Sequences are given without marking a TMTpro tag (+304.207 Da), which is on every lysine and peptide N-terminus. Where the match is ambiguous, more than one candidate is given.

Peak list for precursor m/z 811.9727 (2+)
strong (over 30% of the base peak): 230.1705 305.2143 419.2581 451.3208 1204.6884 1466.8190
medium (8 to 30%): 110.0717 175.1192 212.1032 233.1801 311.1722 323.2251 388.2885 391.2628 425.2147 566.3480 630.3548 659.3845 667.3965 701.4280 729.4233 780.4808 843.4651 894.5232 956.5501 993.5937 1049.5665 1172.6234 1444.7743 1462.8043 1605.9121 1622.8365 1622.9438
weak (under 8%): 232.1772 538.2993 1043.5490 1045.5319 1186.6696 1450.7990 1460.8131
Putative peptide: NPNVNLTDK
Reliability: 0.99
Mods: only the fixed ones | Elemental formula: C58[13C]14H121N15[15N]4O22 | Error: +1.5 ppm | Explained intensity: 67% | Cleavages seen: 7 of 8 | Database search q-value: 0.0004 | Source protein: Kinase D-interacting substrate of 220 kDa (KIDINS220, Q9ULH0) | Location: 226-234
Interpreted peaks: 212.1032 (internal PN); 305.2143 (cleaved tag); 311.1722 (internal PNV); 391.2628 (a1); 419.2581 (b1); 425.2147 (internal PNVN); 451.3208 (y1); 538.2993 (internal PNVNL); 566.3480 (y2); 630.3548 (b3); 667.3965 (y3); 701.4280 (a4); 729.4233 (b4); 780.4808 (y4); 843.4651 (b5); 894.5232 (y5); 956.5501 (b6); 993.5937 (y6); 1172.6234 (b8); 1186.6696 (y8-H2O); 1204.6884 (y8); 1622.9438 (precursor)

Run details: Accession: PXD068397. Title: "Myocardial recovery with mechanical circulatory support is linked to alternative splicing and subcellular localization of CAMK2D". Material from Homo sapiens was analysed. Cleaved with trypsin. The mass spectrometer was Q Exactive HF-X. Multiply charged fragments may be listed at their singly charged m/z, since the data were charge-deconvoluted.